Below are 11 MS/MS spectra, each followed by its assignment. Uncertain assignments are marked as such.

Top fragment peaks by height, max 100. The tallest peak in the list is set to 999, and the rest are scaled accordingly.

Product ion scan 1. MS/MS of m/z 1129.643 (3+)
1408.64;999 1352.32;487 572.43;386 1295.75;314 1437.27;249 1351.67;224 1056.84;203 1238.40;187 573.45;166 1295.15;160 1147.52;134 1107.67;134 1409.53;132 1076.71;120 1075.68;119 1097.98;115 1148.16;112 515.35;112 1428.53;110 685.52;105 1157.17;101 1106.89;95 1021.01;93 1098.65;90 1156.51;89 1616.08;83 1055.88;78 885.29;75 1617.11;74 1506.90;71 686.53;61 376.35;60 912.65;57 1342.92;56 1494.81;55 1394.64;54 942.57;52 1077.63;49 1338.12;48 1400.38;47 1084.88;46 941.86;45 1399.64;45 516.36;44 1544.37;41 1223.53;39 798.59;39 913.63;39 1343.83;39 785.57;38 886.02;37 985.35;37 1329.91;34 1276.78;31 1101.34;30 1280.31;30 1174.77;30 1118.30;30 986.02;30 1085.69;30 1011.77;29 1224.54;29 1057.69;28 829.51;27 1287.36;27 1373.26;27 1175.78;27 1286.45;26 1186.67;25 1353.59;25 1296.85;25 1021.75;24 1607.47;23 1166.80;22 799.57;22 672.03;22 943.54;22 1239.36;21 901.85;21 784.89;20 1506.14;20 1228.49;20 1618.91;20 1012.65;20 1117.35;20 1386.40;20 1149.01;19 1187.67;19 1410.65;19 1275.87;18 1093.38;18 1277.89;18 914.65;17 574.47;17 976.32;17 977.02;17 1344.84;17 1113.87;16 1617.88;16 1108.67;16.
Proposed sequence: unidentified
Measured neutral mass: 3385.907 Da

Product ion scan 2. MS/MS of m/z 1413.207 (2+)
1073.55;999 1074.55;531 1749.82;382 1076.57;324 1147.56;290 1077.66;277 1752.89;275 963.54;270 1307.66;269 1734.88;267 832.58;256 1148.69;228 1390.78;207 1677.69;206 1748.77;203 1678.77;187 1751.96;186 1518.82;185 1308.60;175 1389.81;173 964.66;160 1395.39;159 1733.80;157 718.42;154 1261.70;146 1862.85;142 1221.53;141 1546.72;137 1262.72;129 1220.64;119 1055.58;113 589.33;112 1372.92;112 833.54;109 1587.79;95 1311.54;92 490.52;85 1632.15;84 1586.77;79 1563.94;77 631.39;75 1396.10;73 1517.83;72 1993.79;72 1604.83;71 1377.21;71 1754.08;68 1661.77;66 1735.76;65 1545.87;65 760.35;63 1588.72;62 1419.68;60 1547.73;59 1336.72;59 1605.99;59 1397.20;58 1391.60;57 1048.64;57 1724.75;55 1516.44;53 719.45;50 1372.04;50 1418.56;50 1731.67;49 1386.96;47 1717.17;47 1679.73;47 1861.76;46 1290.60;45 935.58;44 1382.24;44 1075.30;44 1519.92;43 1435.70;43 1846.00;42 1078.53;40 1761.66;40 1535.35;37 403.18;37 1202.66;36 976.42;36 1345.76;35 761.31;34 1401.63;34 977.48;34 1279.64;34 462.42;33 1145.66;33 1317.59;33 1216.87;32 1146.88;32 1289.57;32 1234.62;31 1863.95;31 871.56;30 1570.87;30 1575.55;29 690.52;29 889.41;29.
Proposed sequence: (tmt)-FLVENMLANQQSFPSEEIDLDR selected as M+1, high
Protein match: Ras-related protein Rab-32 (Rab32, Q9CZE3)
Measured neutral mass: 2824.399 Da (M+1 peak)
Interpreted peaks:
| m/z | ion |
|---|---|
| 403.18 | y_3 |
| 462.42 | a_2 |
| 490.52 | b_2 |
| 589.33 | b_3 |
| 631.39 | y_5 |
| 690.52 | a_4 |
| 718.42 | b_4 |
| 719.45 | b_4 13C |
| 760.35 | y_6 |
| 761.31 | y_6 13C |
| 832.58 | b_5 |
| 833.54 | b_5 13C |
| 889.41 | y_7 |
| 935.58 | a_6 |
| 963.54 | b_6 |
| 964.66 | b_6 13C |
| 976.42 | y_8 |
| 1048.64 | a_7 |
| 1055.58 | y_9-H2O |
| 1073.55 | y_9 |
| 1074.55 | y_9 13C |
| 1076.57 | b_7 |
| 1077.66 | b_7 13C |
| 1147.56 | b_8 |
| 1148.69 | b_8 13C |
| 1202.66 | y_10-H2O |
| 1220.64 | y_10 |
| 1261.70 | b_9 |
| 1262.72 | b_9 13C |
| 1289.57 | y_11-H2O |
| 1290.60 | y_11-NH3 |
| 1307.66 | y_11 |
| 1308.60 | y_11 13C |
| 1389.81 | b_10 |
| 1435.70 | y_12 |
| 1517.83 | b_11 |
| 1546.72 | y_13-NH3 |
| 1547.73 | y_13-NH3 13C |
| 1586.77 | b_12-H2O |
| 1587.79 | b_12-NH3 |
| 1588.72 | b_12-NH3 13C |
| 1604.83 | b_12 |
| 1605.99 | b_12 13C |
| 1677.69 | y_14 |
| 1678.77 | y_14 13C |
| 1734.88 | b_13-NH3 |
| 1735.76 | b_13-NH3 13C |
| 1748.77 | y_15 |
| 1751.96 | b_13 |

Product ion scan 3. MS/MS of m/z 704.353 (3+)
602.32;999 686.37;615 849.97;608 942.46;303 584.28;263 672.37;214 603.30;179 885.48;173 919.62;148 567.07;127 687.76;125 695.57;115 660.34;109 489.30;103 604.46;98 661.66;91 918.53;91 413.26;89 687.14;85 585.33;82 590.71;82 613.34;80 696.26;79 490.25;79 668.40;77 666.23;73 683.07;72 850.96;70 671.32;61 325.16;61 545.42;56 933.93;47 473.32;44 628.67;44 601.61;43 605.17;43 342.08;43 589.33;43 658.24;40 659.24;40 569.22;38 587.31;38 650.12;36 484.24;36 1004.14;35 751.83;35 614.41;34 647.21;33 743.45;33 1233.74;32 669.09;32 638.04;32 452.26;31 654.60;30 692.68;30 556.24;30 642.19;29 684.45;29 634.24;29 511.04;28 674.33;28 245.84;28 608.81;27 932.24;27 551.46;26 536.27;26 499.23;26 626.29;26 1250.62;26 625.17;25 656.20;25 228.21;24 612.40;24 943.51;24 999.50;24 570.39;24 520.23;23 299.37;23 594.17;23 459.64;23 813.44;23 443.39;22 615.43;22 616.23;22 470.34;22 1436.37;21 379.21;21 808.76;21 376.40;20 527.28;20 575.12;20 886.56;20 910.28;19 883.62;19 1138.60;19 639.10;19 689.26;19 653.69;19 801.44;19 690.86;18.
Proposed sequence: NLNAPVQPFEDPEHM(ox)K(tmt), high or NLNAPVQPFEDPEH(ox)MK(tmt), very low
The fragments leave the site open.
Protein match: Prolow-density lipoprotein receptor-related protein 1 (Lrp1, Q91ZX7)
Measured neutral mass: 2110.037 Da
Interpreted peaks for the first candidate:
| m/z | ion |
|---|---|
| 228.21 | b_2 |
| 325.16 | b_3-NH3 |
| 342.08 | b_3 |
| 376.40 | y_1 |
| 413.26 | b_4 |
| 567.07 | y_12+++ |
| 590.71 | y_13+++ |
| 660.34 | y_3 |
| 661.66 | b_12++ |
| 687.76 | y_9++ |
| 751.83 | y_10++ |
| 849.97 | y_12++ |
| 885.48 | y_13++ |
| 942.46 | y_14++ |

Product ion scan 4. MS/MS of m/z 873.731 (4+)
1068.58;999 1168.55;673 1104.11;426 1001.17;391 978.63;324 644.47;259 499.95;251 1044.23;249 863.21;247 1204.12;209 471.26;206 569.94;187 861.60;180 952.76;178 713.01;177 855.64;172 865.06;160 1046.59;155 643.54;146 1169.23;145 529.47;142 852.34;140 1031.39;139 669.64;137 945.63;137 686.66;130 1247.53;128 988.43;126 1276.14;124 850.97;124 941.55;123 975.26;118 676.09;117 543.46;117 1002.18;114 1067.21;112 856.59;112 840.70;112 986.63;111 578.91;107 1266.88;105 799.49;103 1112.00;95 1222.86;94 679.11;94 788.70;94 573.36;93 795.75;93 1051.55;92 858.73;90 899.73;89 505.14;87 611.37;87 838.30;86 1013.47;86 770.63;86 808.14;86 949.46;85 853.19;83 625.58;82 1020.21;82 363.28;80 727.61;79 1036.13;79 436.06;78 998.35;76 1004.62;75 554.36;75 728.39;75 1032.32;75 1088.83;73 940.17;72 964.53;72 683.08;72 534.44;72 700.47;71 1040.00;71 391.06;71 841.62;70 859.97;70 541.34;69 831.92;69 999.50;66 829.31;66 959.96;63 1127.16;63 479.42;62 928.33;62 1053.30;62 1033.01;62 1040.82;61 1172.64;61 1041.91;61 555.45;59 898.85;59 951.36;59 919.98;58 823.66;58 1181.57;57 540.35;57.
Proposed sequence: (tmt)-AGGSAPEAAGSAEAPLQYSLLLQYLVGDK(tmt)R selected as M+1, low or (tmt)-AGGSAPEAAGSAEAPLQ(deam)YSLLLQYLVGDK(tmt)R, very low
A deamidated peptide is hard to tell from a heavier isotope of the unmodified one.
Measured neutral mass: 3490.895 Da (M+1 peak)
Interpreted peaks for the first candidate:
| m/z | ion |
|---|---|
| 540.35 | y_7++ |
| 573.36 | b_5 |
| 799.49 | b_7 |
| 941.55 | b_9 |
| 1068.58 | y_16++ |
| 1104.11 | y_17++ |
| 1168.55 | y_18++ |
| 1247.53 | y_20++ |

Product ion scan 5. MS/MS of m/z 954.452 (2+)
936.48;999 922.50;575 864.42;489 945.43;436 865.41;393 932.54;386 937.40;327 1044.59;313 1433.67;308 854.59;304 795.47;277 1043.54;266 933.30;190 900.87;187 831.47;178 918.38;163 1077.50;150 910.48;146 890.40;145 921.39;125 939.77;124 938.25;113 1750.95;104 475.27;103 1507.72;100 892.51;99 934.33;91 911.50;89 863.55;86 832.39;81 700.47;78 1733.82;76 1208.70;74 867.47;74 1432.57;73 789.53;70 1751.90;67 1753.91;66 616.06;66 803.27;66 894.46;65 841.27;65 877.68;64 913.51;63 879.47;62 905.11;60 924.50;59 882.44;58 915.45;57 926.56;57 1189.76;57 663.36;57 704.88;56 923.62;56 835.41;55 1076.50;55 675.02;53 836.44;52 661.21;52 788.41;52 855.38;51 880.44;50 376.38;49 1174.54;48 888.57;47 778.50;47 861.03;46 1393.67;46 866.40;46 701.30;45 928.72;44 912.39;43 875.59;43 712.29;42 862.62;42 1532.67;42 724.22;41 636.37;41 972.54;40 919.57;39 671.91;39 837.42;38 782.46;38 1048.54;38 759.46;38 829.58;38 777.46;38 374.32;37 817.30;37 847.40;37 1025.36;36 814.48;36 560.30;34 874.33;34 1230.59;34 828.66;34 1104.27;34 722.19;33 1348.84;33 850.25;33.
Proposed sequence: (tmt)-GSTPQ(deam)MPDWYNPER, very low or (tmt)-GSTPQMPDWYNPER selected as M+1, very low or (tmt)-GSTPQMPDWYN(deam)PER, very low
A deamidated peptide is hard to tell from a heavier isotope of the unmodified one.
Measured neutral mass: 1906.889 Da
Interpreted peaks for the first candidate:
| m/z | ion |
|---|---|
| 374.32 | b_2 |
| 475.27 | b_3 |
| 814.48 | b_6-H2O |
| 847.40 | y_6-NH3 |
| 864.42 | y_6 |
| 945.43 | precursor-H2O++ |
| 1044.59 | b_8 |
| 1076.50 | y_8 |
| 1230.59 | b_9 |
| 1393.67 | b_10 |
| 1433.67 | y_11 |
| 1507.72 | b_11 |
| 1733.82 | b_13 |

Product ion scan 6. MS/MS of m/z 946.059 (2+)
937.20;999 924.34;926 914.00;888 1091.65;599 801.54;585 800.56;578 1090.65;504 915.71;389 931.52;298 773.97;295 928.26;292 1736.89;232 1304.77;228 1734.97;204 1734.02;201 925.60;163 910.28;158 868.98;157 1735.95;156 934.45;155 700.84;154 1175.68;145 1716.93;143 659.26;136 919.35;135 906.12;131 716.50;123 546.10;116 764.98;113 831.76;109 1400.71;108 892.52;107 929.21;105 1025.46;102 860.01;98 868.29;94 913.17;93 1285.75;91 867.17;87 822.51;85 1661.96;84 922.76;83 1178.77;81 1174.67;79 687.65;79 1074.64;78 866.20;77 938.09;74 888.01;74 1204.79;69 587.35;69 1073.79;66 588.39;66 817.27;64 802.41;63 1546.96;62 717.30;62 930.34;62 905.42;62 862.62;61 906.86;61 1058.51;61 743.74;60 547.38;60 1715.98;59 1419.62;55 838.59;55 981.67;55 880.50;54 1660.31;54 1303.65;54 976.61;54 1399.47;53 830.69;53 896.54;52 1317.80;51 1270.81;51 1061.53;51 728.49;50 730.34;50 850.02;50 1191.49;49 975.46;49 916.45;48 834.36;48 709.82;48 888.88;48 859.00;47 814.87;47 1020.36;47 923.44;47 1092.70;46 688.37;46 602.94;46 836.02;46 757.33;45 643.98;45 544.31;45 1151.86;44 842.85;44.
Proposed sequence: (tmt)-K(tmt)ETSADILTQ(deam)IGR, low or (tmt)-K(tmt)ETSADILTQIGR selected as M+1, very low
A deamidated peptide is hard to tell from a heavier isotope of the unmodified one.
Protein match: Voltage-gated monoatomic cation channel TMEM109 (Tmem109, Q3UBX0)
Measured neutral mass: 1890.103 Da
Interpreted peaks for the first candidate:
| m/z | ion |
|---|---|
| 546.10 | b_6++ |
| 587.35 | b_1 |
| 716.50 | b_2 |
| 717.30 | b_2 13C |
| 773.97 | b_10++ |
| 800.56 | b_3-NH3 |
| 801.54 | y_7 |
| 802.41 | y_7 13C |
| 937.20 | precursor-H2O++ |
| 1074.64 | y_10 |
| 1090.65 | b_6 |
| 1175.68 | y_11 |
| 1304.77 | y_12 |
| 1546.96 | b_10 |
| 1716.93 | b_12 |

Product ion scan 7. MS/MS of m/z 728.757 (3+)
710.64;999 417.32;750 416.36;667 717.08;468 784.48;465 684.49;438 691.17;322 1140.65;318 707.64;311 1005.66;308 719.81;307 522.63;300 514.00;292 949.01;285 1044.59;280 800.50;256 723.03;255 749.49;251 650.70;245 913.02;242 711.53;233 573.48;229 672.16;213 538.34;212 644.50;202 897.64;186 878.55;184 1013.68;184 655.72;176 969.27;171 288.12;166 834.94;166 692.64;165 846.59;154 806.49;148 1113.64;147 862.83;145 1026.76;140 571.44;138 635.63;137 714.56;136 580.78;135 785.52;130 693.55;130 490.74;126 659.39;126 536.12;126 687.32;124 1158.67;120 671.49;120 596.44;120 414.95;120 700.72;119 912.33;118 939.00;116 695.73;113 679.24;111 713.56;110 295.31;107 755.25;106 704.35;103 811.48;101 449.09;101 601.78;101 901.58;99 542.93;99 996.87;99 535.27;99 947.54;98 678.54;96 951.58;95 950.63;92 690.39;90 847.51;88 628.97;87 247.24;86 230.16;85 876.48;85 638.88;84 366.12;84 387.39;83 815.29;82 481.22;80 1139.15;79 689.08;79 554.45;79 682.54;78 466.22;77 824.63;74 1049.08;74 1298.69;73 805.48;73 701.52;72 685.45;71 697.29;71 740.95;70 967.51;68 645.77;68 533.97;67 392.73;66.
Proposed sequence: (tmt)-LVQTIIENPFLNGEVIR, very high
Protein match: 3-hydroxyacyl-CoA dehydrogenase type-2 (Hsd17b10, O08756)
Measured neutral mass: 2183.249 Da
Interpreted peaks:
| m/z | ion |
|---|---|
| 288.12 | y_2 |
| 387.39 | y_3 |
| 392.73 | b_5++ |
| 522.63 | y_9++ |
| 573.48 | y_5 |
| 644.50 | y_11++ |
| 671.49 | b_4 |
| 687.32 | y_6 |
| 723.03 | precursor-H2O+++ |
| 749.49 | b_11++ |
| 784.48 | b_5 |
| 785.52 | b_5 13C |
| 800.50 | y_7 |
| 806.49 | b_12++ |
| 834.94 | b_13++ |
| 897.64 | b_6 |
| 947.54 | y_8 |
| 949.01 | b_15++ |
| 1005.66 | b_16++ |
| 1044.59 | y_9 |
| 1140.65 | b_8 |
| 1158.67 | y_10 |

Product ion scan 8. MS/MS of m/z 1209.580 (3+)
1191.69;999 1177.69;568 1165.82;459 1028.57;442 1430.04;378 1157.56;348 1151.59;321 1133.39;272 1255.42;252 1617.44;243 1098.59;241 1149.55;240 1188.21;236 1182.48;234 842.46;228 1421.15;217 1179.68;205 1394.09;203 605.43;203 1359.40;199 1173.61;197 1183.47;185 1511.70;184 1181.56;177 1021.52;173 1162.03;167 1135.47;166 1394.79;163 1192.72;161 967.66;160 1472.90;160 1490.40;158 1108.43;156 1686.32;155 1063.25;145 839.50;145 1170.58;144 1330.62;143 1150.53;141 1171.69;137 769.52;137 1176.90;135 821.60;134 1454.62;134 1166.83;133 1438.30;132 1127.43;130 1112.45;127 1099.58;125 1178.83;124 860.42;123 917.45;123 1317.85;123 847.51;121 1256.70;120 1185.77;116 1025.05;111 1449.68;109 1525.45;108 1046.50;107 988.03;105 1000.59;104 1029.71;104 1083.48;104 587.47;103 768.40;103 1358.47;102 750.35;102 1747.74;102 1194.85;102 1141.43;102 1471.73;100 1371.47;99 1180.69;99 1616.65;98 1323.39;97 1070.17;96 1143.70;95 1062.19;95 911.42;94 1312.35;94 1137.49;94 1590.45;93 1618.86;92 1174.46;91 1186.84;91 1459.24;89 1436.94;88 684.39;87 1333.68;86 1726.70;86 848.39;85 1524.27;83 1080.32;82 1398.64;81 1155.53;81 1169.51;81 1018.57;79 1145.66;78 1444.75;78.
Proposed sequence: (tmt)-NNPEYSSFFGVM(ox)GASSAMVFSAMGAAYGTAK(tmt) selected as M+2, low or (tmt)-NNPEYSSFFGVMGASSAM(ox)VFSAMGAAYGTAK(tmt) selected as M+2, very low
The fragments leave the site open.
Measured neutral mass: 3625.718 Da (M+2 peak)
Interpreted peaks for the first candidate:
| m/z | ion |
|---|---|
| 605.43 | y_4 |
| 684.39 | b_4 |
| 768.40 | y_5 |
| 839.50 | y_6 |
| 847.51 | b_5 |
| 848.39 | b_5 13C |
| 917.45 | b_15++ or b_6-NH3 |
| 967.66 | y_8 |
| 1021.52 | b_7 |
| 1062.19 | b_18++ |
| 1098.59 | y_9 |
| 1099.58 | y_9 13C |
| 1151.59 | b_8-NH3 or y_10-H2O |
| 1155.53 | y_22++ |
| 1169.51 | y_10 |
| 1256.70 | y_11 |
| 1358.47 | b_24++ |
| 1471.73 | b_11 |
| 1618.86 | b_12 |

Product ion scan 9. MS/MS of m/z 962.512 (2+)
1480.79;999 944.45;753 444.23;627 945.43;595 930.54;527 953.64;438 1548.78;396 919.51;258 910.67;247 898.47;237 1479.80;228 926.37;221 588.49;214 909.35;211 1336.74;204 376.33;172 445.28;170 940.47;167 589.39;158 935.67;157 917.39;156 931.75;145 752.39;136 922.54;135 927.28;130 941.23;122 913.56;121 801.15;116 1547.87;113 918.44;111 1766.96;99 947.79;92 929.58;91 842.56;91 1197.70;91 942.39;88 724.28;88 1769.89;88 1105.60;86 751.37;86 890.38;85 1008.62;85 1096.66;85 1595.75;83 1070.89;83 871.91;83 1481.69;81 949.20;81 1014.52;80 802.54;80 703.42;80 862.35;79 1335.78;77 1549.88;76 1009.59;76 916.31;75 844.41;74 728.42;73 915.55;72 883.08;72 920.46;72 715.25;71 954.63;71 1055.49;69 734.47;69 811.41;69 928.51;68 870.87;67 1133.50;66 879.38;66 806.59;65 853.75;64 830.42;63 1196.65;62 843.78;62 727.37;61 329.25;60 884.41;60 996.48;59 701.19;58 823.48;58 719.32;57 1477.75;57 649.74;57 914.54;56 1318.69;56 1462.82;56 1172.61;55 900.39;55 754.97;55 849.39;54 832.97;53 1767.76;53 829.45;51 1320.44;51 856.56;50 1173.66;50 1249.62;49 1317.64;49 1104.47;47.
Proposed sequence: (tmt)-VDPGETSVGTYPDK(tmt) selected as M+1, very high
Protein match: Ankyrin repeat and LEM domain-containing protein 2 (Ankle2, Q6P1H6)
Measured neutral mass: 1923.009 Da (M+1 peak)
Interpreted peaks:
| m/z | ion |
|---|---|
| 329.25 | b_1 |
| 376.33 | y_1 |
| 444.23 | b_2 |
| 445.28 | b_2 13C |
| 588.49 | y_3 |
| 727.37 | b_5 |
| 734.47 | y_4-NH3 |
| 751.37 | y_4 |
| 909.35 | y_6 |
| 915.55 | b_7 |
| 996.48 | b_8-H2O |
| 1008.62 | y_7 |
| 1014.52 | b_8 |
| 1172.61 | b_10 |
| 1173.66 | b_10 13C |
| 1196.65 | y_9 |
| 1317.64 | b_11-H2O |
| 1335.78 | b_11 |
| 1462.82 | y_12-NH3 |
| 1479.80 | y_12 |
| 1547.87 | b_13 |

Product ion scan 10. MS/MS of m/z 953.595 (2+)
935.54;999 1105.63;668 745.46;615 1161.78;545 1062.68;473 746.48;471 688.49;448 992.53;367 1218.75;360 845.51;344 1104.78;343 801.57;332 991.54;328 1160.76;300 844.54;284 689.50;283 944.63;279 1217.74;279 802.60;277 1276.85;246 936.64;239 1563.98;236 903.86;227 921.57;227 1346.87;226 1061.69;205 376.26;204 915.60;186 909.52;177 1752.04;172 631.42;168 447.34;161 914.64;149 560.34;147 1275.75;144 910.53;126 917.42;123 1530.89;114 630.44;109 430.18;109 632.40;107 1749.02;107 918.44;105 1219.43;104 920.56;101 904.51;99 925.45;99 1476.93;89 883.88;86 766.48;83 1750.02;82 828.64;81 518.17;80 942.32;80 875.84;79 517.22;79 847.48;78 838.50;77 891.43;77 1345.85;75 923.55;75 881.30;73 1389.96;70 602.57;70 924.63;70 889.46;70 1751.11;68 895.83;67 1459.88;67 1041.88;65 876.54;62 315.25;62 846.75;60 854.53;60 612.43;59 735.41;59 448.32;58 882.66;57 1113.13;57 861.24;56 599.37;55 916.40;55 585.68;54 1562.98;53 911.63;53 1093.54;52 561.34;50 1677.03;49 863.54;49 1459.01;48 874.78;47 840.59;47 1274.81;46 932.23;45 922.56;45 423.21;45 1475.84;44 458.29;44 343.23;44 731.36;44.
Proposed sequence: (tmt)-LSSLDVFIIGAIAK(tmt) selected as M+1, very high
Protein match: Peroxisomal membrane protein PMP34 (Slc25a17, O70579)
Measured neutral mass: 1905.175 Da (M+1 peak)
Interpreted peaks:
| m/z | ion |
|---|---|
| 315.25 | a_1 |
| 343.23 | b_1 |
| 376.26 | y_1 |
| 430.18 | b_2 |
| 447.34 | y_2 |
| 448.32 | y_2 13C |
| 517.22 | b_3 |
| 560.34 | y_3 |
| 561.34 | y_3 13C |
| 602.57 | a_4 |
| 612.43 | b_4-H2O |
| 630.44 | b_4 |
| 631.42 | y_4 |
| 688.49 | y_5 |
| 745.46 | b_5 |
| 801.57 | y_6 |
| 844.54 | b_6 |
| 914.64 | y_7 |
| 991.54 | b_7 |
| 1061.69 | y_8 |
| 1104.78 | b_8 |
| 1160.76 | y_9 |
| 1217.74 | b_9 |
| 1274.81 | b_10 |
| 1275.75 | y_10 |
| 1345.85 | b_11 |
| 1475.84 | y_12 |
| 1562.98 | y_13 |

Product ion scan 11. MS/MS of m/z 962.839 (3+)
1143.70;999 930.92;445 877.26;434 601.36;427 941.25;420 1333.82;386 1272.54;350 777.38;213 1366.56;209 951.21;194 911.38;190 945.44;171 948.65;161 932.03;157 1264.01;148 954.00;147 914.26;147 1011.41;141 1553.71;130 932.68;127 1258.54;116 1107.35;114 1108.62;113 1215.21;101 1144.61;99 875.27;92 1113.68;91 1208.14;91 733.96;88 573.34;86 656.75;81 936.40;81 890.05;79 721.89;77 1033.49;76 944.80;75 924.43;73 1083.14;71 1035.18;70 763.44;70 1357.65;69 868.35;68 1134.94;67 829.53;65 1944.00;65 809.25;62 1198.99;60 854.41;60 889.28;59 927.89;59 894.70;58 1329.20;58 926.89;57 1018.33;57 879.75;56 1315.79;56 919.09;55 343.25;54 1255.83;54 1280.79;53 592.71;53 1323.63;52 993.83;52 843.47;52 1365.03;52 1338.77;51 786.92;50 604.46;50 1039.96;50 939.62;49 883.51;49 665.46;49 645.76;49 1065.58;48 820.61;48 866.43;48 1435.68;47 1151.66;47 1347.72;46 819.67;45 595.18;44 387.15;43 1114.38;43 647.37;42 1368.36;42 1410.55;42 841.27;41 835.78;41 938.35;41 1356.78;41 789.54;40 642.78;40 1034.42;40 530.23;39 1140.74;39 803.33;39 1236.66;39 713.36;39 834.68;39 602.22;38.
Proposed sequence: unidentified
Measured neutral mass: 2885.495 Da

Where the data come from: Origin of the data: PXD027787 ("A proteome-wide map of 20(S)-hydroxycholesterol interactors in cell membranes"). Taxon: Mus musculus. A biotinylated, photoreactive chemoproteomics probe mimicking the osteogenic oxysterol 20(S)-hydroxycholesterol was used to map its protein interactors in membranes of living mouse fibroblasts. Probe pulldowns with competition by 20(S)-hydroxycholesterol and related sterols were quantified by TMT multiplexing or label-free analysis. The digest was prepared with trypsin. The spectra were recorded with CID fragmentation. Low-resolution MS/MS; allow 0.5 m/z on fragment masses.